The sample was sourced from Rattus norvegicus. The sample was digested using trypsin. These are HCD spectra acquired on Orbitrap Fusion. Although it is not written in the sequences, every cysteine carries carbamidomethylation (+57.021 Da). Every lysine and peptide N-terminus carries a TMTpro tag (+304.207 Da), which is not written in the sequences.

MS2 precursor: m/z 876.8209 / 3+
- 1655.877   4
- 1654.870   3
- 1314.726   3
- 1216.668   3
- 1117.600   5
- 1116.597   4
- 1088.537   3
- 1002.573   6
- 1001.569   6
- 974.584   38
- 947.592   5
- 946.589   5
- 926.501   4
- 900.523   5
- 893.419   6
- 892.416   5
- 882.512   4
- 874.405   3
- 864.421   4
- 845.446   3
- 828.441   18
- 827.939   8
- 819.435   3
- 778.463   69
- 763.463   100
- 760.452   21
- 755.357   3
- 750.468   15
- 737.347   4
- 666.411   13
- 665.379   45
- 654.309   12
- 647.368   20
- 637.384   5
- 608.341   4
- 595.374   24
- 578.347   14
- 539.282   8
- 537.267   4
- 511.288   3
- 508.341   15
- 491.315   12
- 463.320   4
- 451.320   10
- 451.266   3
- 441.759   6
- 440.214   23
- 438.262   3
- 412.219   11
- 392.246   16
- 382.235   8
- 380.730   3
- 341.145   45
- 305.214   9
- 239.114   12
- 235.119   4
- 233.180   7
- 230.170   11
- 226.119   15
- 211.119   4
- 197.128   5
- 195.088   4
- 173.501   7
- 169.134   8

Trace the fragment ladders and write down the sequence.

Neutral mass 2627.441 Da (precursor m/z 876.8209, 3+).

From the C-terminus, the y series, with water plus one proton (19.018) as its origin:
y1 451.320: +432.302 = K(+304.21)
y2 508.341: +57.021 = G
y3 595.374: +87.033 = S
y4 666.411: +71.037 = A
y5 763.463: +97.052 = P
y6 900.523: +137.060 = H
y7 1001.569: +101.046 = T
y8 1116.597: +115.028 = D
y(n) 1654.870: +538.273 = unidentified residues
Beyond the last y ion, up to the whole peptide (MH+): 973.58 = unidentified residues

Stepping through the b ions from the N-terminus, beginning from a proton (1.007):
b1 392.246: +391.239 = S with the terminal +304.21
b2 491.315: +99.069 = V
b3 578.347: +87.032 = S
b4 665.379: +87.032 = S
b5 778.463: +113.084 = L/I
b7 974.584: +196.121 = a gap consistent with P + V
b(n) 1314.726: +340.142 = unidentified residues

Across the two ladders, b 1314.726 to the complement of y 1116.597: 198.13 = tentatively V + V

These singly charged ions give only part of the sequence: SVSSL<196.121><340.142><198.13>DTHPASGK. Leu and Ile weigh the same, so both are written L.

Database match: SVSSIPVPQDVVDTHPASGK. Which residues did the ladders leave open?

196.121 = PV (calculated 196.121)
340.142 = PQD (calculated 340.138)
198.13 = VV (calculated 198.137)
The whole peptide comes to 2627.442 Da, against 2627.441 measured.

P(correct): 99%
Annotation: 169.134 -> PV-CO internal, 197.128 -> PV internal, 211.119 -> TH-CO internal, 226.119 -> PQ internal, 235.119 -> HP internal, 239.114 -> TH internal, 305.214 -> cleaved tag, 341.145 -> PQD internal, 382.235 -> y5++, 392.246 -> b1+, 440.214 -> VPQD internal, 441.759 -> y6-H2O++, 451.320 -> y1+, 463.320 -> a2+, 491.315 -> b2+, 508.341 -> y2+, 537.267 -> PVPQD internal, 539.282 -> PQDVV internal, 578.347 -> b3+, 595.374 -> y3+, 608.341 -> y9++, 637.384 -> a4+, 647.368 -> b4-H2O+, 654.309 -> PQDVVD internal, 665.379 -> b4+, 666.411 -> y4+, 750.468 -> a5+, 760.452 -> b5-H2O+, 763.463 -> y5+, 778.463 -> b5+, 827.939 -> y13++, 882.512 -> y6-H2O+, 900.523 -> y6+, 946.589 -> a7+, 947.592 -> a7+ iso1, 974.584 -> b7+, 1001.569 -> y7+, 1002.573 -> y7+ iso1, 1116.597 -> y8+, 1117.600 -> y8+ iso1, 1314.726 -> b10+, 1654.870 -> y13+, 1655.877 -> y13+ iso1